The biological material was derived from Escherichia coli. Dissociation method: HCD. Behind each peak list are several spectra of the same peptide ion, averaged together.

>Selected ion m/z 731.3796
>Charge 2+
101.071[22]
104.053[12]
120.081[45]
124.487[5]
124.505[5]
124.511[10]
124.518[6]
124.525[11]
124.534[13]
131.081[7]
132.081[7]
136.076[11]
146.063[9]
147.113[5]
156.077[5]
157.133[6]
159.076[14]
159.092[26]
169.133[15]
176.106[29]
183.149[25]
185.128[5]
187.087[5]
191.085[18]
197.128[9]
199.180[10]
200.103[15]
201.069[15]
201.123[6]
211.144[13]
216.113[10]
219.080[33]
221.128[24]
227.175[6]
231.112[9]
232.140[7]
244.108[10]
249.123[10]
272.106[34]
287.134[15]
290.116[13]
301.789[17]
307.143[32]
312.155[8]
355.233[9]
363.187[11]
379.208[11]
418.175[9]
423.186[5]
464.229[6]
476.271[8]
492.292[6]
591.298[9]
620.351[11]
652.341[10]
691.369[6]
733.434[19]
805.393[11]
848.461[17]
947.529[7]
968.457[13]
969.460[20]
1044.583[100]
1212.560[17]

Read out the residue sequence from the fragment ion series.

With m/z 731.3796 and charge 2+, the precursor has a neutral mass of 1460.745 Da.

The y series goes from the C-terminus, and its starting value is water plus a proton (19.018):
y2 232.140: +213.122 = possibly G + R, or N + V
y3 379.208: +147.068 = F
y4 492.292: +113.084 = L/I
y5 620.351: +128.059 = Q
y6 733.434: +113.083 = L/I
y7 848.461: +115.027 = D
y8 947.529: +99.068 = V
y9 1044.583: +97.054 = P
What remains between the final y ion and the whole peptide (MH+)? 417.17 = an open gap

The b ladder begins at 1.007 (a proton) and is read from the N-terminus:
b2 219.080: +218.073 = possibly A + M(+15.99), or M + S
b3 290.116: +71.036 = A
b4 418.175: +128.059 = Q

The steps fix (218.073 Da)AQPVDLQLF(213.122 Da), where a mass stands for residues that they leave open. Read L as L or I.

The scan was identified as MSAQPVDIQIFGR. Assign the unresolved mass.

- MS: calculated 218.073, observed 218.073
- GR: calculated 213.123, observed 213.122
The peptide's calculated mass is 1460.745 Da.

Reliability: high, 99%
Ion assignments: y9 (1044.583) | Imm-F (120.081) | b3-H2O (272.106) | b2 (219.080) | Imm-Q (101.071) | y6 (733.434) | a2 (191.085) | y7 (848.461) | int. AQ (200.103) | int. PV-CO (169.133) | int. SAQ (287.134) | b2-H2O (201.069) | int. SA (159.076) | b3 (290.116) | Imm-M (104.053) | y3 (379.208) | y5 (620.351) | int. PV (197.128) | b4 (418.175) | int. IQI (355.233) | int. PVD (312.155) | y2 (232.140) | y8 (947.529) | int. SA-CO (131.081) | y4 (492.292)